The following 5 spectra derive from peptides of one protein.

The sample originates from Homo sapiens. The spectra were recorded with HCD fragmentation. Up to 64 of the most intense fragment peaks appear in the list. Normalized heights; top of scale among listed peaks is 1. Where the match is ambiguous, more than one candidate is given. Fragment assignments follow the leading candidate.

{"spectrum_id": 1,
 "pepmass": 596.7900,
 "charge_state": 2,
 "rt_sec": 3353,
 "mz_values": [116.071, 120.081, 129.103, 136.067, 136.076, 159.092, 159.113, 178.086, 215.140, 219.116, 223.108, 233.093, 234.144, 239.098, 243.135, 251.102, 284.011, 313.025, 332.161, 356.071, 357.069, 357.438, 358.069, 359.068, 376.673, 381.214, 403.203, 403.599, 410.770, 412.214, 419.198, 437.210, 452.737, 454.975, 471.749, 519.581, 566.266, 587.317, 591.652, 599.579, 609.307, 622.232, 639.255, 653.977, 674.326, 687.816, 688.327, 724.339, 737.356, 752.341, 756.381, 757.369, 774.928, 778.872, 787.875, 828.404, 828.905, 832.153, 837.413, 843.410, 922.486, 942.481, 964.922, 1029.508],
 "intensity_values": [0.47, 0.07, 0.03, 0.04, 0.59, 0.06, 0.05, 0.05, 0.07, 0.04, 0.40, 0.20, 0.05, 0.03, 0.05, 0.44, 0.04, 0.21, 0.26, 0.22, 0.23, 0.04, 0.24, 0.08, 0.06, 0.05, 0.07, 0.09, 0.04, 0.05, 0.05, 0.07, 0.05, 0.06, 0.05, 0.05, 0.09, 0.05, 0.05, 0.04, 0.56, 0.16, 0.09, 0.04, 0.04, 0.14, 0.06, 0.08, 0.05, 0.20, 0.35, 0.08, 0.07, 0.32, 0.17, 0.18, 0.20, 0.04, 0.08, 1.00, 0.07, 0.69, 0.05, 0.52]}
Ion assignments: y2 +SK (234.14); y3 +F (381.21); y5 +PM (609.31); y6 +F (756.38); y7 +S (843.41); y8 +V (942.48); y8 2+ (471.75); y9 +S (1029.51); b2 +YS (251.10); b4 +VS (437.21); y1-H2O (129.10); b2-H2O (233.09); b3-H2O (332.16); b4-H2O (419.20); b5-H2O (566.27); a2 (223.11); F immonium (120.08); Y immonium (136.08)
Top candidate: YSVSFPMFSK
Chance of being right: 0.99

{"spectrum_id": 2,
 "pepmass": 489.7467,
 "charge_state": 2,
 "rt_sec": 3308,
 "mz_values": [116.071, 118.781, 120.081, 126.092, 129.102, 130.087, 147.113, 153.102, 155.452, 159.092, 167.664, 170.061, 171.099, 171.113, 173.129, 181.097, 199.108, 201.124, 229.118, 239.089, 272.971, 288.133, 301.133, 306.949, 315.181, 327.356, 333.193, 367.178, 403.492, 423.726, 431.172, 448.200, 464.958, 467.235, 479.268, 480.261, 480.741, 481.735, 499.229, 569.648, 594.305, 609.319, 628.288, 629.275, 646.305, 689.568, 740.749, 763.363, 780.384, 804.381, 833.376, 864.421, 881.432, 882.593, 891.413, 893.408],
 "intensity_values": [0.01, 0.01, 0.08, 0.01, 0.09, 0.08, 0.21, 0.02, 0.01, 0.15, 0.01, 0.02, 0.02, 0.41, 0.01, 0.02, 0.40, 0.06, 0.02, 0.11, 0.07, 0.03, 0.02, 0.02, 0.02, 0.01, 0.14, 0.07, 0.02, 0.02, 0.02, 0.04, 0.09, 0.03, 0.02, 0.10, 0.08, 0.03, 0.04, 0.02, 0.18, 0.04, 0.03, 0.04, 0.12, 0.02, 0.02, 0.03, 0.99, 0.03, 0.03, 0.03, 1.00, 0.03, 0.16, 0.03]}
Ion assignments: y1 +K (147.11); y2 +W (333.19); y3 +F (480.26); y4 +N (594.31); y5 +W (780.38); y6 +T (881.43); b2 +PT (199.11); b4 +WN (499.23); b5 +F (646.31); y1-H2O (129.10); y1-NH3 (130.09); y2-H2O (315.18); y5-NH3 (763.36); b2-H2O (181.10); b3-H2O (367.18); b5-H2O (628.29); b5-NH3 (629.28); a2 (171.11); precursor-H2O 2+ (480.74); TW internal (288.13); WNF internal (448.20); F immonium (120.08); W immonium (159.09)
Top candidate: PTWNFWK
Chance of being right: 0.99

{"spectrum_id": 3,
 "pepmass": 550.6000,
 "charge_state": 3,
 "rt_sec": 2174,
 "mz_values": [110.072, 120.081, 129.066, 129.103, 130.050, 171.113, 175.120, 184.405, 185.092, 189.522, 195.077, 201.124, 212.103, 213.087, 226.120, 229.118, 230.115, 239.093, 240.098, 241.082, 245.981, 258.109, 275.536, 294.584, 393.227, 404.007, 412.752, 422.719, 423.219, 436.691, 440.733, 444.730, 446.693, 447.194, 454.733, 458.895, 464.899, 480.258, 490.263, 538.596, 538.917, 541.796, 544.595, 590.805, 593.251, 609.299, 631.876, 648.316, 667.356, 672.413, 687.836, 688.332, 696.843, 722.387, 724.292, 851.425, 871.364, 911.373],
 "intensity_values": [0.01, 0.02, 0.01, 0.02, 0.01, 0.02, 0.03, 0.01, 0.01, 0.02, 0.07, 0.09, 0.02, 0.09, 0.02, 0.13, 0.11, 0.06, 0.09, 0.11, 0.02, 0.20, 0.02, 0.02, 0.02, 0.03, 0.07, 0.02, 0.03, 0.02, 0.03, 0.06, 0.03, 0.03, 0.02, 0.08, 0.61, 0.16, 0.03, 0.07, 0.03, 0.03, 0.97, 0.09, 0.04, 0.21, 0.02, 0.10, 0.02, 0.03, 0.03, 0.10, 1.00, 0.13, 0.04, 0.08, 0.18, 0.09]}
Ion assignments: y1 +R (175.12); y3 +FA (393.23); y4 +S (480.26); y5 +E (609.30); y6 +I (722.39); y7 +E (851.43); y8 2+ +K (490.26); y10 2+ +SN (590.81); y11 2+ +D (648.32); y12 2+ +P (696.84); y12 3+ (464.90); b2 +QE (258.11); y12-H2O 2+ (687.84); y12-NH3 2+ (688.33); b2-H2O (240.10); b2-NH3 (241.08); b8-NH3 (911.37); a2 (230.12); precursor-H2O 3+ (544.60); PD-CO internal (185.09); PD internal (213.09); F immonium (120.08)
Top candidate: QEPDSNKEIESFAR
Chance of being right: 0.99

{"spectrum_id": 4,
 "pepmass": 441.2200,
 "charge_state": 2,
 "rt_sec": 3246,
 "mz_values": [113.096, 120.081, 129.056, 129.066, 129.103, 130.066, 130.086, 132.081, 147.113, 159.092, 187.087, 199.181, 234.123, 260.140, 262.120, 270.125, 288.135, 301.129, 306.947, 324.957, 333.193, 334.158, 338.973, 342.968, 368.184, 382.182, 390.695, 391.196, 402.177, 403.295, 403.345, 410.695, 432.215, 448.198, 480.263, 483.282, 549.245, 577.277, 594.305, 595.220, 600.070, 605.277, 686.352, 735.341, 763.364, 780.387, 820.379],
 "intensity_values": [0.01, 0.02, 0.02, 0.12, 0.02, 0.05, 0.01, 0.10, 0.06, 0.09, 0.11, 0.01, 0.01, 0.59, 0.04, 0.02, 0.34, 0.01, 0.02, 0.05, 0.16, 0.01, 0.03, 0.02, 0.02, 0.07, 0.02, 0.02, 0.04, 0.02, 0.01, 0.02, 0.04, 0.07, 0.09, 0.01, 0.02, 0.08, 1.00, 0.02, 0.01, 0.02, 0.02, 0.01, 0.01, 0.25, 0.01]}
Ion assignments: y1 +K (147.11); y2 +W (333.19); y3 +F (480.26); y4 +N (594.31); y5 +W (780.39); y5 2+ (390.70); b2 +TW (288.14); b3 +N (402.18); b4 +F (549.25); y1-H2O (129.10); y1-NH3 (130.09); y4-NH3 (577.28); y5-NH3 (763.36); y5-NH3 2+ (382.18); b2-H2O (270.13); a2 (260.14); precursor-H2O 2+ (432.22); NF-CO internal (234.12); NF internal (262.12); WN internal (301.13); FW internal (334.16); WNF internal (448.20); F immonium (120.08); W immonium (159.09)
Top candidate: TWNFWK
Chance of being right: 0.98

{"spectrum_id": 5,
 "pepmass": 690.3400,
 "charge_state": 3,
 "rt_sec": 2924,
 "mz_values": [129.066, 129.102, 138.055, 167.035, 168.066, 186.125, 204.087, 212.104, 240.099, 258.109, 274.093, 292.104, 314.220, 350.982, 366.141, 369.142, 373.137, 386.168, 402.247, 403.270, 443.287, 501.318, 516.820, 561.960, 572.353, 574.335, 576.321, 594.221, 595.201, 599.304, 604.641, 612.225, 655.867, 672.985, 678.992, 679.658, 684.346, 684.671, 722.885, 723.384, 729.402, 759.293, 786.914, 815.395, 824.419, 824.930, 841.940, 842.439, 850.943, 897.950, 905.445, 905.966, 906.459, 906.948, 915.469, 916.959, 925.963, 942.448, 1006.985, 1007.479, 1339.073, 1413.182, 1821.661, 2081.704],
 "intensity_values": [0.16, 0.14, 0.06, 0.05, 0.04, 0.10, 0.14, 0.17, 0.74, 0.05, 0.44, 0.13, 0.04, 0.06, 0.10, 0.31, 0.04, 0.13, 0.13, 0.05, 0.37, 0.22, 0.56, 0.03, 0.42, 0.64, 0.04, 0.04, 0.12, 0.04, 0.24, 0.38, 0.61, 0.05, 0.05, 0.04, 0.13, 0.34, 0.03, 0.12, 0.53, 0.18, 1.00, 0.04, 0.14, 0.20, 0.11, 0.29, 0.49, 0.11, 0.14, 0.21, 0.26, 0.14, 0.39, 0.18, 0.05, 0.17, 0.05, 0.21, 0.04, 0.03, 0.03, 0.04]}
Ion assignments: y8 2+ (443.29); y9 2+ +F (516.82); y10 2+ +D (574.34); y11 2+ +Y (655.87); y12 2+ +F (729.40); y13 2+ +D (786.91); y14 2+ +Q (850.94); y15 2+ +E (915.47); b2 +[-17.0265]-QQ (240.10); b3 +E (369.14); b5 +QD (612.23); b6 +F (759.29); y1-H2O (129.10); y2-H2O (186.13); y14-H2O 2+ (841.94); y14-NH3 2+ (842.44); y15-H2O 2+ (906.46); y15-NH3 2+ (906.95); b5-H2O (594.22); b5-NH3 (595.20); a2 (212.10); precursor-H2O 3+ (684.35); precursor-NH3 3+ (684.67); QE internal (258.11); EQD internal (373.14); QEQ internal (386.17)
Top candidate: [-17.0265]-QQEQDFYDFKAVNIRGK
Chance of being right: 0.99

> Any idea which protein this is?
Glutathione peroxidase 7 (GPX7, Q96SL4).

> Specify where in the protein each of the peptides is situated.
QQEQDFYDFKAVNIRGK (20-36), QEPDSNKEIESFAR (92-105), YSVSFPMFSK (108-117), PTWNFWK (140-146), TWNFWK (141-146).

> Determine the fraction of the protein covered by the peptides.
48 of 187 residues; coverage 26%.